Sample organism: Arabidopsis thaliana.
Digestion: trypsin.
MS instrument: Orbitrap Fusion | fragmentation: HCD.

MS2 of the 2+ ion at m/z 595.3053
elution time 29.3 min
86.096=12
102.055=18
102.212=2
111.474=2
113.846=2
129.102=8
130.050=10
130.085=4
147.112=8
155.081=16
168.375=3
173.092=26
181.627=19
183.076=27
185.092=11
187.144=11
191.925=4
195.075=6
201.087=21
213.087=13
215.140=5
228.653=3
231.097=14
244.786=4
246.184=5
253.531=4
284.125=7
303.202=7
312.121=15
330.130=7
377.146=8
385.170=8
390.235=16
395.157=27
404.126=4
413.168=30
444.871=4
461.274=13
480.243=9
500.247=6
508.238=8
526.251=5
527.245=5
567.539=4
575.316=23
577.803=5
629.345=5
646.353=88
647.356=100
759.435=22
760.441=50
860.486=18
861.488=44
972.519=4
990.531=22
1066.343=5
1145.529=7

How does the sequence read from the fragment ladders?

Neutral mass 1188.596 Da (precursor m/z 595.3053, 2+).

The y series goes from the C-terminus, and its starting value is water plus a proton (19.018):
y1 147.112: +128.094 = K
y2 246.184: +99.072 = V
y3 303.202: +57.018 = G
y4 390.235: +87.033 = S
y5 461.274: +71.039 = A
y6 575.316: +114.042 = N
y7 646.353: +71.037 = A
y8 759.435: +113.082 = L/I
y9 860.486: +101.051 = T
MH+ - last y ion: 329.12 = an unresolved gap

Reading from the N-terminal end, the b series starts at a proton (1.007):
b2 201.087: +200.080 = a gap, perhaps A + E, or C + P
b3 330.130: +129.043 = E

Partial sequence: [200.080 Da]ETLANASGVK. L = Leu or Ile.

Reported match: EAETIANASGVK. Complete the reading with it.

200.080: EA, 200.080 by calculation
Total: 1188.599 Da calculated, 1188.596 Da from the precursor.

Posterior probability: 99%
Fragment assignments: 646.353: y7, 413.168: b4-H2O, 183.076: b2-H2O, 173.092: a2, 575.316: y6, 759.435: y8, 201.087: b2, 102.055: a1, 860.486: y9, 390.235: y4, 312.121: b3-H2O, 231.097: ET internal, 213.087: ET-H2O internal, 461.274: y5, 86.096: L/I immonium, 187.144: TI-CO internal, 147.112: y1, 129.102: y1-H2O, 303.202: y3, 330.130: b3, 526.251: b5-H2O, 215.140: TI internal, 246.184: y2, 130.085: y1-NH3